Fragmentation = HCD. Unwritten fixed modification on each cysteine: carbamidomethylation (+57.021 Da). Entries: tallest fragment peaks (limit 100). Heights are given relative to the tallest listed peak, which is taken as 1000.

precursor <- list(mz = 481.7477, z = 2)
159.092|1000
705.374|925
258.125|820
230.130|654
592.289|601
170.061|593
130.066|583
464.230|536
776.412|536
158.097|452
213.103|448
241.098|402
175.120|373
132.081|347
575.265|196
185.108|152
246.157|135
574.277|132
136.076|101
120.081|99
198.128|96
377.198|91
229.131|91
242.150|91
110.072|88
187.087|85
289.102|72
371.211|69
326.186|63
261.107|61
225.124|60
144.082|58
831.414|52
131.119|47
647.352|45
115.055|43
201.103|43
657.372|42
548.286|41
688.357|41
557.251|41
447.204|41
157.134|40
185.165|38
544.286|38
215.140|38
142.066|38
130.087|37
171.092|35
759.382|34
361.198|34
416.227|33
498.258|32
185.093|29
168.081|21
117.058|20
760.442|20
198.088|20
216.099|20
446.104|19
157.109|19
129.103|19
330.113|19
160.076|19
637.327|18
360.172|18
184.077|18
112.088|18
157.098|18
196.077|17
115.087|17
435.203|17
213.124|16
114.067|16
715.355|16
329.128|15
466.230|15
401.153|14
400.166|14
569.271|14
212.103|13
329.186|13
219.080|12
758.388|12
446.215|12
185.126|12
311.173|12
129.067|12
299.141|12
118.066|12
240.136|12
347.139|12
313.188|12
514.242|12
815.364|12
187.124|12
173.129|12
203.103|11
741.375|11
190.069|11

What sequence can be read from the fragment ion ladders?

The uncharged mass of the precursor at m/z 481.7477 (2+) is 961.481 Da.

y ions, from the C-terminus, starting at water plus a proton (19.018):
y1 175.120: +156.102 = R
y2 246.157: +71.037 = A
y3 377.198: +131.041 = M
y4 464.230: +87.032 = S
y5 592.289: +128.059 = Q
y6 705.374: +113.085 = L/I
y7 776.412: +71.038 = A
From the final y ion to the whole peptide (MH+): 186.08 = W

The b-ion series, read from the N-terminus, with a start of 1.007 (one proton):
b2 258.125: +257.118 = a gap that could be A + W, or E + K, or E + Q
b3 371.211: +113.086 = L/I

It matches WAIQSMAR, which is 961.480 Da by calculation. The steps do not tell L from I, so the letters chosen there are not shown by the ladders.

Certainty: 99%
Peak assignments: y1 175.12 | y2 246.16 | y3 377.20 | y4 464.23 | y5 592.29 | y6 705.37 | y7 776.41 | b2 258.13 | b3 371.21 | y1-H2O 157.11 | y2-NH3 229.13 | y3-NH3 360.17 | y4-H2O 446.22 | y4-NH3 447.20 | y5-H2O 574.28 | y5-NH3 575.27 | y7-NH3 759.38 | b5-NH3 569.27 | a2 230.13 | int QS-H2O 198.09 | int QS 216.10 | int SM 219.08 | int IQ 242.15 | int IQS-H2O 311.17 | int AIQ 313.19 | int QSM-H2O 329.13 | int IQS 329.19 | int QSM 347.14 | R-NH3 immonium 112.09 | W immonium 159.09